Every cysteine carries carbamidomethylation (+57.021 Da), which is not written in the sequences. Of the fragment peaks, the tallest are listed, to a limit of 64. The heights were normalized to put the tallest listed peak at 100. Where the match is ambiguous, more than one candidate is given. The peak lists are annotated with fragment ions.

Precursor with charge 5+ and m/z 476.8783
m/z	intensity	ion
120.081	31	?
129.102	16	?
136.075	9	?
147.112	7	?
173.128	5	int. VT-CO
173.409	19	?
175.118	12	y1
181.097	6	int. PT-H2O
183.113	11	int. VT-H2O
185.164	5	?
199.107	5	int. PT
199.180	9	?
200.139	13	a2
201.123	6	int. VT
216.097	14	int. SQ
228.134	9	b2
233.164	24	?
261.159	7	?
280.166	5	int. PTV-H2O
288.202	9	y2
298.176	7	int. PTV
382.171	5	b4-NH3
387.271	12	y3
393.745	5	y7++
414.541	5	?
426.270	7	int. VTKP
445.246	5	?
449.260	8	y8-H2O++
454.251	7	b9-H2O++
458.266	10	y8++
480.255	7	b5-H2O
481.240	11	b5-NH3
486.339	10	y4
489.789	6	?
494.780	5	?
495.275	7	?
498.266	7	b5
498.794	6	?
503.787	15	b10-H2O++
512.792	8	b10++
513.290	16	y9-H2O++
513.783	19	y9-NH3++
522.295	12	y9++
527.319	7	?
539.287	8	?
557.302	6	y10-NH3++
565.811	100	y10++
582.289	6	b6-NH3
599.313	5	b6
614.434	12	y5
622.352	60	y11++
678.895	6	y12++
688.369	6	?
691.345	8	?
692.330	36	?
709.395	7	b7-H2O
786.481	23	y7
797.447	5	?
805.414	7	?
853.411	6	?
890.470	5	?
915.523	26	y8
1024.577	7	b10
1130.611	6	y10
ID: QVGNVTKPTVIISQEGDKVVIR (high)
Modifications: none | Formula: C104H182N30O33 | Monoisotopic mass: 2379.3486 Da | Error: +2.8 ppm | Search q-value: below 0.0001 | Protein: Fatty acid-binding protein, brain (FABP7, O15540) | Position in protein: 32-53 | Organism: Homo sapiens | Stretches of unproven order: Q1-V2, G3-V5, K7-V10, G16-D17

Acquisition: Organism(s): Homo sapiens. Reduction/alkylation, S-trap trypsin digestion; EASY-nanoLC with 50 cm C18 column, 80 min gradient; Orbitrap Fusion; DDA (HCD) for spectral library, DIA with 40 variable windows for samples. Peptides were produced with trypsin as the protease. Spectra were acquired by HCD fragmentation; the instrument was Orbitrap Fusion.